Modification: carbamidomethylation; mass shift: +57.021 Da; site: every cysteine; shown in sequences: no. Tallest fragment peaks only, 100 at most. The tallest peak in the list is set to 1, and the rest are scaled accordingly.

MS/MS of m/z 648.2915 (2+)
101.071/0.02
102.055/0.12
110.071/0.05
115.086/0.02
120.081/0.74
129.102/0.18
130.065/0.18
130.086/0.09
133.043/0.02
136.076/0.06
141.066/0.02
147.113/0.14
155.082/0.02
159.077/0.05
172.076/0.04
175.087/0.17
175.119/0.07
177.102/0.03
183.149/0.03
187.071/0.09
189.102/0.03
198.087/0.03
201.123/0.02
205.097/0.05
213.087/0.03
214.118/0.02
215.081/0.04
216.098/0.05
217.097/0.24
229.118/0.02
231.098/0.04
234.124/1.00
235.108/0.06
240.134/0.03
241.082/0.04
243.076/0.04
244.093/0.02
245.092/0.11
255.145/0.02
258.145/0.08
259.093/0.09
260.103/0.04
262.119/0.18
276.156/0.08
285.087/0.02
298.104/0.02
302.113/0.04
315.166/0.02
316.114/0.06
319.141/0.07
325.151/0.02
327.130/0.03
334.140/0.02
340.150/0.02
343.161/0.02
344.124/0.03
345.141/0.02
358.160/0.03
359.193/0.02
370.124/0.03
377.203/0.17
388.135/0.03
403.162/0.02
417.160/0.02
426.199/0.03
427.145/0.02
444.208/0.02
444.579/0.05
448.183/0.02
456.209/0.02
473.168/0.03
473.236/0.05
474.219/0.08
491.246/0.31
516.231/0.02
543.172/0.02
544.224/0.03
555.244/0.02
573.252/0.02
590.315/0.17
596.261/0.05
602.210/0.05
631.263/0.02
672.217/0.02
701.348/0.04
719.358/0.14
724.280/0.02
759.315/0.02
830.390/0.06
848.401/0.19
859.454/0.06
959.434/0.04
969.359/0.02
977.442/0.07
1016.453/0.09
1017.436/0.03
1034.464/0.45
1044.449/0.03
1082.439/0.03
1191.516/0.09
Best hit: NFGEEEVNTEK (99%)
Calculated monoisotopic mass: 1294.5677 Da; Backbone bonds with an ion: 9 of 10; Residues the ladder does not order: N1-F2
Assignments: 234.124 (a2) | 120.081 (immonium F) | 1034.464 (y9) | 491.246 (y4) | 848.401 (y7) | 262.119 (b2) | 129.102 (y1-H2O) | 377.203 (y3) | 590.315 (y5) | 147.113 (y1) | 719.358 (y6) | 102.055 (immonium E) | 245.092 (b2-NH3) | 259.093 (internal-EE) | 187.071 (internal-GE) | 130.086 (y1-NH3) | 1016.453 (y9-H2O) | 258.145 (y2-H2O) | 276.156 (y2) | 474.219 (y4-NH3) | 977.442 (y8) | 319.141 (b3) | 830.390 (y7-H2O) | 316.114 (internal-GEE) | 473.236 (y4-H2O) | 216.098 (internal-NT) | 159.077 (internal-GE-CO) | 205.097 (internal-FG) | 241.082 (internal-EE-H2O) | 701.348 (y6-H2O) | 302.113 (b3-NH3) | 959.434 (y8-H2O) | 231.098 (internal-TE) | 1017.436 (y9-NH3) | 370.124 (internal-EEE-H2O) | 198.087 (internal-NT-H2O) | 213.087 (internal-TE-H2O) | 327.130 (internal-NTE-H2O) | 358.160 (internal-EEV) | 177.102 (internal-FG-CO) | 388.135 (internal-EEE) | 214.118 (internal-VN) | 444.208 (internal-EVNT) | 298.104 (internal-GEE-H2O) | 201.123 (internal-EV-CO) | 345.141 (internal-NTE) | 325.151 (internal-EVN-H2O) | 229.118 (internal-EV) | 315.166 (internal-VNT) | 340.150 (internal-EEV-H2O) | 334.140 (internal-FGE) | 448.183 (b4) | 359.193 (y3-H2O) | 343.161 (internal-EVN)

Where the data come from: Biological source: Homo sapiens. Sample details: clinical group: histologically normal; time: adult; material: adrenal gland; extract: basic reversed-phase peptide fractionation; method: basic reversed-phase fractionation, LTQ Orbitrap Velos; fraction: 33. These are HCD spectra.